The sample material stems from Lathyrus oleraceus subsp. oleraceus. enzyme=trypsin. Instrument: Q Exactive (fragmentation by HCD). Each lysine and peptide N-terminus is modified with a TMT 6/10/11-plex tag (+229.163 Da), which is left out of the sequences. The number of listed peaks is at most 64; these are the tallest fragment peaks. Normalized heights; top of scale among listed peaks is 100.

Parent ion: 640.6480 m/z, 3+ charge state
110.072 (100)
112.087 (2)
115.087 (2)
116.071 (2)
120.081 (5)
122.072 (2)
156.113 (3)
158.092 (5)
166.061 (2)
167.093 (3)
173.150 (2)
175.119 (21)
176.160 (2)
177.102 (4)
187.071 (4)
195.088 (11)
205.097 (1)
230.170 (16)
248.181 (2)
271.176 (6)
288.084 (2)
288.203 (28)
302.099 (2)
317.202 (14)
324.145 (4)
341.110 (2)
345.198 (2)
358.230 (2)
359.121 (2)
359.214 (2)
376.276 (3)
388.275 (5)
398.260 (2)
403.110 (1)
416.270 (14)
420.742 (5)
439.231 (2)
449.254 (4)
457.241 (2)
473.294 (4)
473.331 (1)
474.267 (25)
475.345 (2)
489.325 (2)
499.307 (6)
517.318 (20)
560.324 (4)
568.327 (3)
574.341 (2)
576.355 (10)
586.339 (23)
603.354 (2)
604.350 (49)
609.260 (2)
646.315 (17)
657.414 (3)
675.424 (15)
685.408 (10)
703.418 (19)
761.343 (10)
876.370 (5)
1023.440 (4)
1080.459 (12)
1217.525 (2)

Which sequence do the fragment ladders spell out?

The precursor's neutral mass is 1918.922 Da, given m/z 640.6480 and charge 3+.

The y series goes from the C-terminus, and its starting value is water plus a proton (19.018):
y1 175.119: +156.101 = R
y2 288.203: +113.084 = L/I
y(n) 474.267: +186.064 = a gap consistent with W, or A + D, or E + G
y(n) 646.315: +172.048 = a gap consistent with D + G
y(n) 761.343: +115.028 = D
y(n) 876.370: +115.027 = D
y(n) 1023.440: +147.070 = F
y(n) 1080.459: +57.019 = G
y(n) 1217.525: +137.066 = H
Between the last y ion and the whole peptide (MH+): 702.40 = a stretch of undetermined residues

The b ladder begins at 1.007 (a proton) and is read from the N-terminus:
b1 317.202: +316.195 = S with the terminal +229.16
b2 416.270: +99.068 = V
b3 517.318: +101.048 = T
b4 604.350: +87.032 = S
b5 703.418: +99.068 = V

Putting the steps together: SVTSVHGFDD{172.048}{186.064}LR. This is not a full sequence. Read L as L or I.

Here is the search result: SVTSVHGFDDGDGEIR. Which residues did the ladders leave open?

The gap of 172.048 is GD, calculated 172.048.
The gap of 186.064 is GE, calculated 186.064.
Calculated mass 1918.922 Da; observed 1918.922 Da.

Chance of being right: 0.99
Assignments:
175.12	y1
288.20	y2
474.27	y4
646.32	y6
761.34	y7
876.37	y8
1023.44	y9
1080.46	y10
1217.53	y11
609.26	y11++
317.20	b1
416.27	b2
517.32	b3
604.35	b4
703.42	b5
420.74	b6++
449.25	b7++
158.09	y1-NH3
271.18	y2-NH3
457.24	y4-NH3
398.26	b2-H2O
499.31	b3-H2O
586.34	b4-H2O
685.41	b5-H2O
388.28	a2
489.33	a3
576.36	a4
675.42	a5
167.09	HG-CO internal
177.10	GF-CO internal
187.07	GE internal
195.09	HG internal
205.10	GF internal
288.08	DDG internal
302.10	DGE internal
359.12	GDGE internal
403.11	DDGD internal
110.07	H immonium
112.09	R-NH3 immonium
120.08	F immonium
230.17	whole tag